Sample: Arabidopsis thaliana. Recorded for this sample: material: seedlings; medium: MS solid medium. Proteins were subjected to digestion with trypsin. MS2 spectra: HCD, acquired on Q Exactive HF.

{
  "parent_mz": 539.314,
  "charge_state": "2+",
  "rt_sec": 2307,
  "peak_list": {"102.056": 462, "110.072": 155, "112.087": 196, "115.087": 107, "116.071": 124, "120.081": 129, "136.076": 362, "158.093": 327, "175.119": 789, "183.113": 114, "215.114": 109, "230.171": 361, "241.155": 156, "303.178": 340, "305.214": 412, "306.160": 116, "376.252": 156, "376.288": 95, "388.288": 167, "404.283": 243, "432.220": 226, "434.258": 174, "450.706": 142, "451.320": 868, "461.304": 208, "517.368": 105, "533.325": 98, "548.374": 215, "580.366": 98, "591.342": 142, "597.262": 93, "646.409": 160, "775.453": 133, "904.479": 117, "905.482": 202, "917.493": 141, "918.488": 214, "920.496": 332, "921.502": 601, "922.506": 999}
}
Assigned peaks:
mz,ion
175.119,y1
102.056,imm E
305.214,cleaved tag
303.178,y3
158.093,y1-NH3
404.283,b1
432.220,y4
112.087,imm R-NH3
646.409,b3
775.453,b4
215.114,y2-NH3
517.368,b2
376.288,a1
Sequence: [+304.2071]-VLEEAGR, 95%
PTMs: a TMTpro tag on the N-terminus | Monoisotopic mass: 1076.6151 Da | Share of listed intensity explained: 35% | Bonds covered: 5 of 6 | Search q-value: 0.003